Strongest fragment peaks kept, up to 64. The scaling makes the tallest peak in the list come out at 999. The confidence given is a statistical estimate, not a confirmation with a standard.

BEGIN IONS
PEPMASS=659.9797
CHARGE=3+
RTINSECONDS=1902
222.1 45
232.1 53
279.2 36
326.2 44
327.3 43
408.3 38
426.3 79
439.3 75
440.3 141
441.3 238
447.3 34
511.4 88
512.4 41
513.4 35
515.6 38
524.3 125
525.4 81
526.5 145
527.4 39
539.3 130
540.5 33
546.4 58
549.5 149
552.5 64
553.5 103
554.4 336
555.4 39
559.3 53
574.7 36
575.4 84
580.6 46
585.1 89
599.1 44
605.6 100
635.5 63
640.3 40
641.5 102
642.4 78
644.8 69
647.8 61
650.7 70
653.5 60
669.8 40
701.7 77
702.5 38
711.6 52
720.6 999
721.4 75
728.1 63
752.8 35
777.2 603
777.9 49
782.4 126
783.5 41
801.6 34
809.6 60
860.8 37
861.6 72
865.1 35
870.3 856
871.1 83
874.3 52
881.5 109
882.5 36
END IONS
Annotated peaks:
- 408.3: b(3)-H2O
- 426.3: b(3)
- 511.4: a(4)
- 524.3: y(4)
- 539.3: b(4)
- 540.5: b(4) 13C
- 549.5: b(9)++
- 605.6: y(10)++
- 720.6: y(12)++
- 777.2: y(13)++
- 782.4: y(6)
- 783.5: y(6) 13C
- 870.3: y(14)++
- 881.5: y(7)
- 882.5: y(7) 13C
ID: [Gln->pyro-Glu]-QKWITERGDVEEYEGR
Confidence in the match: 99%
Mods: cyclisation to pyroglutamate on the N-terminus
Elemental formula: C86H128N24O30
Bonds covered: 7 of 15
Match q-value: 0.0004
Protein's organism: Bacillus subtilis
Measured neutral mass: 1976.917 Da
Residues whose order the peaks leave open: Q1-K2, T5-E6, R7-D9, Y13-R16

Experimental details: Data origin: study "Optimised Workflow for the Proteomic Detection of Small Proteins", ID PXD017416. The sample comes from Bacillus subtilis subsp. subtilis str. 168. Experimental condition: strain: 168 trp+; material: cells (intracellular proteins); extract: Arg-C digest; method: LTQ Orbitrap Elite, CID. Peptide fragmentation: CID. Fragments were measured at unit resolution, so match them within 0.5 m/z.